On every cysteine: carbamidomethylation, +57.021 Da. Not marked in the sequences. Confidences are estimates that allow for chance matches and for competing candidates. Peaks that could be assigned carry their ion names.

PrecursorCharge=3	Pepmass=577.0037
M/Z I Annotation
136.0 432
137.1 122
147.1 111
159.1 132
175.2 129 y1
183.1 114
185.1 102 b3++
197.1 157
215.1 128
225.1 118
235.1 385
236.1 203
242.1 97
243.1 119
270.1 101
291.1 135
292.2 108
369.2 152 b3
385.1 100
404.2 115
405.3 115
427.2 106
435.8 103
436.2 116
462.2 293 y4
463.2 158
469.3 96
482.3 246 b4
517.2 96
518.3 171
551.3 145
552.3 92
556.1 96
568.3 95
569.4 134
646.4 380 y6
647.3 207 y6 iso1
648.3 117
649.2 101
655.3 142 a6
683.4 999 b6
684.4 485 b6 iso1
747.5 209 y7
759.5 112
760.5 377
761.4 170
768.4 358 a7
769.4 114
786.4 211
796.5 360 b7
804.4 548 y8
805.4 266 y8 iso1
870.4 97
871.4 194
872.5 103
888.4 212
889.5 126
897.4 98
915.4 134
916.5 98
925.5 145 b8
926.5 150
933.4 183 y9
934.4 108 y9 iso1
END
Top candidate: RVLLSNLEGTAITSVR [0.99]
Modifications: none; Precursor mass error: -0.1 ppm; From protein: DNA-directed RNA polymerase subunit alpha (rpoA, Q110D1); Species: Trichodesmium erythraeum

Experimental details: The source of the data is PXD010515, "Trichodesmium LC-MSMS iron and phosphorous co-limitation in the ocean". The sample was obtained from Trichodesmium erythraeum IMS101. The sample: strain: IMS101. The digesting enzyme was trypsin. Spectra from Orbitrap Fusion. Fragment tolerance: 0.5 m/z.